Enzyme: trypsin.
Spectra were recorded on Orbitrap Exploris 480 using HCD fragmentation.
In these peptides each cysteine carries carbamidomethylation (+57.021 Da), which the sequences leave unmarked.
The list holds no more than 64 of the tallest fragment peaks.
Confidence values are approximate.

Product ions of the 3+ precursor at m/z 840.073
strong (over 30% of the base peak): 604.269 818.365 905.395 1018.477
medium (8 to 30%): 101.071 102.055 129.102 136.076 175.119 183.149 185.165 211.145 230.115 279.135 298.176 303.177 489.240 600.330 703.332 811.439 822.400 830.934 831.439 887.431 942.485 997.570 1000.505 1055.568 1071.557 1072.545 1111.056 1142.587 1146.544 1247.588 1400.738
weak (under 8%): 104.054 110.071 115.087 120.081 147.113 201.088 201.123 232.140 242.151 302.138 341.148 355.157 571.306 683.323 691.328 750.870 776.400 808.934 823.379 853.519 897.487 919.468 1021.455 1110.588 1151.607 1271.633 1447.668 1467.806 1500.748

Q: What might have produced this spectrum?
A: MKNGLEDVIAAETQLSDVDGEAGR - 99%

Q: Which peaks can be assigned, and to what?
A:
immonium Q	101.071
immonium E	102.055
immonium M	104.054
y1	175.119
internal AE	201.088
internal LS	201.123
internal TQ	230.115
y2	232.140
internal QL	242.151
y3	303.177
y5	489.240
y6	604.269
y7	703.332
b14(2+)	750.870
y8	818.365
b8	887.431
y9	905.395
b9	1000.505
y10	1018.477
b10	1071.557
b11	1142.587
y11	1146.544
y12	1247.588
b12	1271.633
y14	1447.668
b14	1500.748

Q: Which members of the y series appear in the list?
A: y1, y2, y3, y5, y6, y7, y8, y9, y10, y11, y12 and y14.

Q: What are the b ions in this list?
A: b8, b9, b10, b11, b12 and b14.

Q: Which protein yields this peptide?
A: Citrate synthase (citZ, Q1MGC6, Rhizobium johnstonii), residues 1 to 24; number of other genes with the same peptide: 16.